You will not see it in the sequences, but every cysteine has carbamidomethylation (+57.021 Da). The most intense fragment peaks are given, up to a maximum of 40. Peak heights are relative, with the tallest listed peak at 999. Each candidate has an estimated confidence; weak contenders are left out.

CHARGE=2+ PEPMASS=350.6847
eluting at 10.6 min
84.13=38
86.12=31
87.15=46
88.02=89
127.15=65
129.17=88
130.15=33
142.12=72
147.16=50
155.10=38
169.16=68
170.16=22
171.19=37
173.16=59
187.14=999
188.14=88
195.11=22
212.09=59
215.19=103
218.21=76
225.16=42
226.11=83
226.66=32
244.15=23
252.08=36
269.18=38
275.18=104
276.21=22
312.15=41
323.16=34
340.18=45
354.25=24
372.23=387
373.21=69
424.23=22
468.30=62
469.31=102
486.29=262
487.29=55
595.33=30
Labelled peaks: a1 = 88.02 | y1-H2O = 129.17 | y1 = 147.16 | a2 = 187.14 | b2 = 215.19 | y2 = 218.21 | y3 = 275.18 | b3-NH3 = 312.15 | y4-H2O = 354.25 | y4 = 372.23 | y4 M+1 = 373.21 | y5-H2O = 468.30 | y5-NH3 = 469.31 | y5 = 486.29 | y5 M+1 = 487.29
Ranking:
* DVNPGAK 99%
PTMs: none; Mass error: -0.4 ppm; Intensity explained: 70%; Cleavages seen: 5 of 6; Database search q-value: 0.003; From protein: Serine/arginine repetitive matrix protein 2 (Srrm2, Q8BTI8); Protein's organism: Mus musculus; Residues the ladder does not order: D1-V2

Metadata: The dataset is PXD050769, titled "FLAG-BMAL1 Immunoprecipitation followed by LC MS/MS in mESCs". The sample was sourced from Mus musculus. Recorded for this sample: strain: embryonic stem cells; material: nuclear extract; genotype: FLAG-BMAL1 expressing; treatment: anti-FLAG immunoprecipitation; extract: anti-FLAG pull-down, on-bead tryptic digest. The peptides come from proteins digested with trypsin. Spectra were acquired by HCD fragmentation; the instrument was LTQ Orbitrap. MS2 resolution: low (0.5 m/z tolerance).